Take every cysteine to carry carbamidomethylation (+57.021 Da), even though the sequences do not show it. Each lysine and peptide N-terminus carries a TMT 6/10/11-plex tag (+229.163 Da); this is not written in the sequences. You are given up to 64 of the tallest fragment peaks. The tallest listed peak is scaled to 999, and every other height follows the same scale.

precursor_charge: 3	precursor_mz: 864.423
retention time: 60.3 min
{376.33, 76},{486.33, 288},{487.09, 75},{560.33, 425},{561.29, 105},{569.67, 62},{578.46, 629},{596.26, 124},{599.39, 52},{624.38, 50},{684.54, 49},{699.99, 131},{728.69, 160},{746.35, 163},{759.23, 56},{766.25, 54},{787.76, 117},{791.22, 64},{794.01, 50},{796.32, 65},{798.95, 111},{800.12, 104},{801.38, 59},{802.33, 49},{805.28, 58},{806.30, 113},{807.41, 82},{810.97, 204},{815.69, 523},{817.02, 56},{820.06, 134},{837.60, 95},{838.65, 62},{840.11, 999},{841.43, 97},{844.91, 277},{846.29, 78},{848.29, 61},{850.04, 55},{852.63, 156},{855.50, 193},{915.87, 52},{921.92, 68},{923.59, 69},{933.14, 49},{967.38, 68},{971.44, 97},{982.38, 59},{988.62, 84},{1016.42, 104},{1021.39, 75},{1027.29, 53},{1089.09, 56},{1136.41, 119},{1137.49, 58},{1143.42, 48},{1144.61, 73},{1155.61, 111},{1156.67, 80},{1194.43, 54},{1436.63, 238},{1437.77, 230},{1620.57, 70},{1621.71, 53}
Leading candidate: ANLACS[+79.9663]PLGGGEPSPGAGEPSK
Confidence: 0.99
Competing matches: none
Mods: phosphorylation on S6
Monoisotopic mass: 2590.2504 Da
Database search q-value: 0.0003
Explained peaks: y1 +K at 376.33 | y3 +PS at 560.33 | y5 +GE at 746.35 | y8 +PGA at 971.44 | y8^2 at 486.33 | y10 +PS at 1155.61 | y10^2 at 578.46 | y13^2 +GGE at 699.99 | y14^2 +G at 728.69 | y20^2 at 1089.09 | b4 at 599.39 | b5 +C at 759.23 | b8 +S[+79.9663]PL at 1136.41 | b12 at 1436.63 | b14 +PS at 1620.57 | b14^2 at 810.97 | b17^2 +PGA at 923.59 | b19-H3PO4^2 at 967.38 | b19^2 or b20-H3PO4^2 at 1016.42 | y3+i at 561.29 | b8+i at 1137.49 | y10+i at 1156.67 | b12+i at 1437.77 | b14+i at 1621.71

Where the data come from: Taxonomy: Homo sapiens. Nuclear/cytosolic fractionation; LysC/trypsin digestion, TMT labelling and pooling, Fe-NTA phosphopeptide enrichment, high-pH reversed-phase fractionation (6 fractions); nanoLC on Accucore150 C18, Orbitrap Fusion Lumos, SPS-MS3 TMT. Experimental condition: strain: HEK293T; material: cells; extract: phosphopeptide enrichment (Fe-NTA); fraction: 5. Digest: trypsin. Fragmentation: CID; instrument: Orbitrap Fusion Lumos. Fragments were measured at unit resolution, so match them within 0.5 m/z.